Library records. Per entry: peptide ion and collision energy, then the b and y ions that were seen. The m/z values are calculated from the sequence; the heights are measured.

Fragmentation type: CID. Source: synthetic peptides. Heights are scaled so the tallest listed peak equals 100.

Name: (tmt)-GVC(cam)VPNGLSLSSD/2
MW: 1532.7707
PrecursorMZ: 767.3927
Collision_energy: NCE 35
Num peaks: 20
287.192 2 b1
308.109 10 y3
386.260 4 b2
421.193 5 y4
508.225 18 y5
546.291 9 b3
621.309 6 y6
645.359 100 b4
678.330 9 y7
742.412 7 b5
792.373 2 y8
856.455 18 b6
889.426 72 y9
913.476 10 b7
988.495 3 y10
1026.560 50 b8
1113.592 15 b9
1148.525 3 y11
1226.677 30 b10
1313.708 1 b11

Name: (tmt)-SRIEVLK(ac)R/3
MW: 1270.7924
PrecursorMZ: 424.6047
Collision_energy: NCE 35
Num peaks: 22
175.119 17 y1
229.658 8 y3²⁺
237.155 22 b2²⁺
279.192 4 y4²⁺
293.697 2 b3²⁺
317.202 2 b1
343.713 16 y5²⁺
345.224 23 y2
358.219 61 b4²⁺
400.255 2 y6²⁺
407.753 15 b5²⁺
458.309 56 y3
464.295 42 b6²⁺
473.303 47 b2
478.306 2 y7²⁺
549.348 65 b7²⁺
557.377 100 y4
586.387 2 b3
686.420 12 y5
799.504 7 y6
814.498 2 b5
927.582 2 b6

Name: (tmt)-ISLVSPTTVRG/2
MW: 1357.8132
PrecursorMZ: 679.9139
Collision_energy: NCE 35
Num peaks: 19
315.682 11 y6²⁺
331.209 1 y3
343.254 17 b1
430.286 15 b2
432.257 2 y4
508.790 2 y10²⁺
533.304 2 y5
543.370 22 b3
630.357 20 y6
642.439 100 b4
717.389 22 y7
729.471 27 b5
816.457 20 y8
826.524 1 b6
927.571 6 b7
929.541 11 y9
1016.573 47 y10
1028.619 4 b8
1127.687 2 b9

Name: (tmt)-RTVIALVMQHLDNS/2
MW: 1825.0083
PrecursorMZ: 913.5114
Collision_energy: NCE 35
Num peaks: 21
491.834 2 b7²⁺
528.761 4 y9²⁺
557.354 9 b8²⁺
585.263 7 y5
586.387 4 b3
621.384 9 b9²⁺
689.913 26 b10²⁺
699.471 7 b4
746.455 17 b11²⁺
770.509 9 b5
803.969 100 b12²⁺
844.362 7 y7
860.990 35 b13²⁺
883.593 11 b6
943.430 2 y8
982.661 15 b7
1056.514 4 y9
1113.702 11 b8
1127.551 2 y10
1240.635 2 y11
1241.760 22 b9

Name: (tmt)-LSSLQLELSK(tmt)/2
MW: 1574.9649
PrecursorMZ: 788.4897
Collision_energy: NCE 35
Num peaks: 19
343.254 37 b1
376.276 41 y1
430.286 28 b2
463.308 69 y2
473.792 2 y6²⁺
517.318 47 b3
576.392 100 y3
630.402 53 b4
705.434 77 y4
758.461 96 b5
818.518 71 y5
871.545 55 b6
946.577 53 y6
1000.588 95 b7
1059.661 30 y7
1113.672 50 b8
1146.693 33 y8
1200.704 25 b9
1233.725 83 y9

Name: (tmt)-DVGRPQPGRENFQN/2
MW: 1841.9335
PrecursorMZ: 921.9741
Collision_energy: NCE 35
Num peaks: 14
345.197 6 b1
596.841 6 b9²⁺
657.388 7 b4
661.362 4 b10²⁺
718.384 3 b11²⁺
749.879 100 y13²⁺
791.918 6 b12²⁺
807.374 3 y6
855.947 35 b13²⁺
864.396 32 y7
882.500 6 b6
961.449 3 y8
1186.560 10 y10
1498.751 1 y13

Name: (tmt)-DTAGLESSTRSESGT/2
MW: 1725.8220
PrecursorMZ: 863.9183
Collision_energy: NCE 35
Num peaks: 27
345.197 52 b1
446.245 22 b2
517.282 23 b3
574.303 37 b4
605.781 2 y12²⁺
624.325 25 b10²⁺
636.295 7 y6
641.299 2 y13²⁺
667.841 18 b11²⁺
687.387 57 b5
732.362 90 b12²⁺
737.342 6 y7
775.878 28 b13²⁺
804.389 56 b14²⁺
816.430 100 b6
824.374 2 y8
903.462 29 b7
911.406 92 y9
990.494 20 b8
1040.449 36 y10
1091.542 8 b9
1153.533 12 y11
1210.555 49 y12
1281.592 40 y13
1334.675 1 b11
1382.639 86 y14
1550.750 5 b13

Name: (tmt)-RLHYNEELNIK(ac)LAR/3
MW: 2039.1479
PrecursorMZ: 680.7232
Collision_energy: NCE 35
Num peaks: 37
246.156 4 y2
265.176 2 y4²⁺
318.711 9 b3²⁺
359.240 16 y3
378.740 6 y6²⁺
386.271 21 b1
400.242 20 b4²⁺
435.282 4 y7²⁺
457.264 40 b5²⁺
499.355 17 b2
521.785 55 b6²⁺
529.346 40 y4
564.325 18 y9²⁺
586.307 100 b7²⁺
621.346 8 y10²⁺
636.414 25 b3
642.430 55 y5
699.870 47 b9²⁺
702.878 7 y11²⁺
756.473 87 y6
771.407 13 y12²⁺
799.478 7 b4
827.949 13 y13²⁺
841.465 59 b11²⁺
869.557 48 y7
898.007 29 b12²⁺
913.521 5 b5
933.525 45 b13²⁺
998.599 30 y8
1042.563 3 b6
1127.642 14 y9
1171.606 6 b7
1241.685 11 y10
1284.690 2 b8
1398.733 2 b9
1404.748 4 y11
1511.817 3 b10

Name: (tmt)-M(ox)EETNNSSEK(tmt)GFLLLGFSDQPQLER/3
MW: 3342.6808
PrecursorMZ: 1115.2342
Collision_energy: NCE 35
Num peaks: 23
642.357 13 y5
770.416 73 y6
885.442 7 y7
914.943 13 b12²⁺
971.485 27 b13²⁺
972.474 13 y8
1028.027 40 b14²⁺
1039.086 13 y16²⁺
1051.456 7 b7
1084.569 47 b15²⁺
1176.564 47 y10
1186.614 13 b17²⁺
1247.661 7 y20²⁺
1267.531 7 b9
1287.644 100 b19²⁺
1289.648 27 y11
1351.673 20 b20²⁺
1355.206 13 y22²⁺
1402.733 20 y12
1419.727 7 y23²⁺
1484.249 7 y24²⁺
1515.817 7 y13
1585.292 13 b24²⁺

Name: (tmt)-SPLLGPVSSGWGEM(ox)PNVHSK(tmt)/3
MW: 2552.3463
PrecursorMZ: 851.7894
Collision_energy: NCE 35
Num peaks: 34
300.687 3 y3²⁺
317.202 3 b1
376.276 6 y1
455.769 8 y6²⁺
463.308 8 y2
527.339 4 b3
529.287 4 y7²⁺
600.367 12 y3
622.319 3 y9²⁺
640.423 9 b4
697.445 7 b5
699.435 3 y4
715.358 3 y10²⁺
743.869 2 y11²⁺
787.385 2 y12²⁺
813.478 2 y5
830.901 100 y13²⁺
893.566 8 b7
910.531 18 y6
928.962 2 y15²⁺
957.472 3 y16²⁺
980.598 4 b8
1014.015 1 y17²⁺
1046.030 3 b18²⁺
1057.566 2 y7
1067.630 3 b9
1070.557 1 y18²⁺
1089.546 2 b19²⁺
1119.083 2 y19²⁺
1124.651 5 b10
1243.630 2 y9
1310.731 3 b11
1496.795 4 b13
1643.830 2 b14

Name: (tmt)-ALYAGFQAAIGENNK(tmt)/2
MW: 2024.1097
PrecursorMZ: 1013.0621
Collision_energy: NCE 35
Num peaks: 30
301.207 12 b1
376.276 10 y1
414.291 34 b2
490.319 9 y2
577.355 47 b3
587.325 4 y9²⁺
604.362 22 y3
648.392 37 b4
705.413 27 b5
733.404 11 y4
790.426 100 y5
852.482 34 b6
862.962 1 y14²⁺
903.510 41 y6
974.547 48 y7
980.540 74 b7
1045.584 40 y8
1051.577 40 b8
1122.615 57 b9
1173.642 23 y9
1235.699 49 b10
1292.720 10 b11
1320.711 16 y10
1377.732 49 y11
1421.763 12 b12
1448.770 37 y12
1535.806 4 b13
1611.833 23 y13
1649.849 5 b14
1724.917 9 y14

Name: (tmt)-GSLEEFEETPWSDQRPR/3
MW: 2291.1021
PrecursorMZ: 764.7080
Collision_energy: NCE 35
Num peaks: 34
272.172 24 y2
278.669 100 y4²⁺
287.192 3 b1
336.183 4 y5²⁺
374.224 6 b2
379.699 4 y6²⁺
428.273 3 y3
472.738 4 y7²⁺
487.308 14 b3
521.265 40 y8²⁺
556.331 43 y4
571.789 84 y9²⁺
616.350 43 b4
636.310 39 y10²⁺
671.358 7 y5
700.831 6 y11²⁺
745.393 81 b5
774.365 32 y12²⁺
838.887 30 y13²⁺
892.461 34 b6
903.408 6 y14²⁺
944.470 5 y7
959.950 6 y15²⁺
1003.466 12 y16²⁺
1010.976 41 b15²⁺
1021.504 49 b7
1041.522 18 y8
1059.503 13 b16²⁺
1142.570 4 y9
1150.547 52 b8
1251.594 31 b9
1271.613 2 y10
1534.726 2 b11
1736.785 43 b13

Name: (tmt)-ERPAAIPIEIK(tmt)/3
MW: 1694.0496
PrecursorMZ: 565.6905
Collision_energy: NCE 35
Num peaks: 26
258.161 3 b2²⁺
342.206 5 b4²⁺
359.213 4 b1
376.276 53 y1
377.724 38 b5²⁺
414.773 36 y5²⁺
434.266 64 b6²⁺
471.315 3 y6²⁺
482.793 72 b7²⁺
489.360 70 y2
515.314 5 b2
539.335 52 b8²⁺
603.856 94 b9²⁺
618.402 100 y3
660.398 21 b10²⁺
668.929 4 y10²⁺
683.404 2 b4
731.486 29 y4
754.441 15 b5
828.539 72 y5
867.525 74 b6
941.623 4 y6
1077.662 4 b8
1180.750 2 y9
1206.704 6 b9
1319.788 2 b10